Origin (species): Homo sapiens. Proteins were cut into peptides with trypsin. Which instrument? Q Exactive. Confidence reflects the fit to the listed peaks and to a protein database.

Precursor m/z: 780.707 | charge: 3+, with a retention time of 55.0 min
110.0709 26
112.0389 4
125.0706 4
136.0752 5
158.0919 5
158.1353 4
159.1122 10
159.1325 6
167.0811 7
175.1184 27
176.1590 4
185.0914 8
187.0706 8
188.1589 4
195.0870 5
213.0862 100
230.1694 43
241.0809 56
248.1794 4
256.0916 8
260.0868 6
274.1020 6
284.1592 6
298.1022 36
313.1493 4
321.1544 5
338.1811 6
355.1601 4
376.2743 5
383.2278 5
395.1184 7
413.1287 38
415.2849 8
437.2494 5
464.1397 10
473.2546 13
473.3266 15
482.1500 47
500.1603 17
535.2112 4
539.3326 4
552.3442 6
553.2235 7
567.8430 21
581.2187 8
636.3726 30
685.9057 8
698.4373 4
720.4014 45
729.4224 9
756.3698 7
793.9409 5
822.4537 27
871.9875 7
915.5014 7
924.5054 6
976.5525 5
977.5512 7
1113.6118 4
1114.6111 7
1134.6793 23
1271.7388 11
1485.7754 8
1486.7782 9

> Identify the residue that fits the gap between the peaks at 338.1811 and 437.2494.
The residue mass of valine (V) is 99.0684, which matches the gap of 99.0683.

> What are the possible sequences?
* (ac)-S(ph)EGDSVGESVHGK(tmt)PSVVYR - 99%

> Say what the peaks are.
175.1184: y1 | 338.1811: y2 | 437.2494: y3 | 720.4014: y6 | 539.3326: y7(2+) | 1134.6793: y8 | 567.8430: y8(2+) | 1271.7388: y9 | 636.3726: y9(2+) | 685.9057: y10(2+) | 729.4224: y11(2+) | 793.9409: y12(2+) | 822.4537: y13(2+) | 871.9875: y14(2+) | 915.5014: y15(2+) | 158.0919: y1-NH3 | 321.1544: y2-NH3 | 241.0809: b2-H3PO4 | 298.1022: b3-H3PO4 | 413.1287: b4-H3PO4 | 500.1603: b5-H3PO4 | 167.0811: int. PS-H2O | 185.0914: int. PS | 187.0706: int. EG | 195.0870: int. HG | 256.0916: int. GES-H2O | 260.0868: int. GDS | 274.1020: int. GES | 284.1592: int. PSV | 383.2278: int. PSVV | 415.2849: int. GK(tmt) | 552.3442: int. HGK(tmt) | 110.0709: imm. H | 136.0752: imm. Y | 230.1694: whole tag